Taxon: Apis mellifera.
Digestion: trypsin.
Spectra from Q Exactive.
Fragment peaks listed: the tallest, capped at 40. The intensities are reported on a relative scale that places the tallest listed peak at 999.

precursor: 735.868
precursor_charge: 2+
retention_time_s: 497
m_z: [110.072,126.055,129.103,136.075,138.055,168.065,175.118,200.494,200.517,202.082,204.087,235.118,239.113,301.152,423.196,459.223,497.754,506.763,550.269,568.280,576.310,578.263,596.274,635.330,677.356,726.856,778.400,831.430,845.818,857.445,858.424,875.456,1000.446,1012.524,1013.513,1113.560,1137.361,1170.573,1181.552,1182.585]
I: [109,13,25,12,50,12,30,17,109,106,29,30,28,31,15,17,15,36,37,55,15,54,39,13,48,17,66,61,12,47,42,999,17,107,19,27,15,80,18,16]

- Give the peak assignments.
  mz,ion
175.118,y1 +R
576.310,y5
677.356,y6 +T
778.400,y7 +T
875.456,y8 +P
1012.524,y9 +H
506.763,y9^2
1113.560,y10 +T
1170.573,y11 +G
635.330,y12^2 +V
202.082,b2 +SN
301.152,b3 +V
459.223,b5 +GT
596.274,b6 +H
857.445,y8-H2O
858.424,y8-NH3
497.754,y9-H2O^2
578.263,b6-H2O
568.280,a6
726.856,prec-H2O^2
235.118,int HP
239.113,int TH
110.072,imm H

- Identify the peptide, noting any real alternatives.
  SNVGTHPTTATQTR (confident)

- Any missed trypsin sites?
  No, none.

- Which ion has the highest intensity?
  m/z 875.456 is labelled y8, which refers to the last 8 residues (PTTATQTR), charge 1+.

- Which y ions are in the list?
  y1, y5, y6, y7, y8, y9, y10, y11 and y12.